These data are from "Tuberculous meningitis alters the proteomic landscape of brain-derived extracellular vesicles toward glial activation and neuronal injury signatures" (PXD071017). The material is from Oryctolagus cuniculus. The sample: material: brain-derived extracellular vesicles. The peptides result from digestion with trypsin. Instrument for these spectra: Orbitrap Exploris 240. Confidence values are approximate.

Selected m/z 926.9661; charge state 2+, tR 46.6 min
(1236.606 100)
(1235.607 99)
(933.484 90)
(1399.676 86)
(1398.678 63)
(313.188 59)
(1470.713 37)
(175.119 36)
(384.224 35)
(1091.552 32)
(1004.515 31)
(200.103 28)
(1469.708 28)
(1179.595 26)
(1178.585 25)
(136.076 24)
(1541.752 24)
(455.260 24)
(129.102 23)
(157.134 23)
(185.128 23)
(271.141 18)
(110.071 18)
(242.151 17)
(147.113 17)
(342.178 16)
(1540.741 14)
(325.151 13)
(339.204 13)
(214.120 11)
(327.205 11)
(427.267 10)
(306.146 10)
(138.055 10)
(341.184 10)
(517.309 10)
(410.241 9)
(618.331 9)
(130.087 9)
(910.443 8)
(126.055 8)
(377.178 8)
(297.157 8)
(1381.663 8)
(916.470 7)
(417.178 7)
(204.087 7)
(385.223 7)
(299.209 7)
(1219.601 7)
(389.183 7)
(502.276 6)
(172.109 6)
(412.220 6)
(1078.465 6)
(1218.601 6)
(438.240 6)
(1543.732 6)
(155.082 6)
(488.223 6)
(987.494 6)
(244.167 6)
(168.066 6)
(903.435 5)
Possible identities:
1. ALQAAYGSSAPSMTSAALR - very high
PTMs: none; Matched intensity: 77%; Backbone bonds with an ion: 11 of 18; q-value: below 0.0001; Measured neutral mass: 1851.918 Da; Residues the ladder does not order: A1-L2, P11-T14, S15-L18
What each peak is: 175.119: y1, 517.309: y5, 933.484: y9, 1004.515: y10, 1091.552: y11, 1178.585: y12, 1235.607: y13, 1398.678: y14, 1469.708: y15, 1540.741: y16, 185.128: b2, 313.188: b3, 384.224: b4, 455.260: b5, 618.331: b6, 987.494: y10-NH3, 438.240: b5-NH3, 157.134: a2, 427.267: a5, 172.109: int. QA-CO, 200.103: int. QA, 242.151: int. LQ, 271.141: int. QAA, 306.146: int. AAY, 417.178: int. PSMT, 136.076: imm Y, 1179.595: y12 isotope, 1236.606: y13 isotope, 1399.676: y14 isotope, 1470.713: y15 isotope, 1541.752: y16 isotope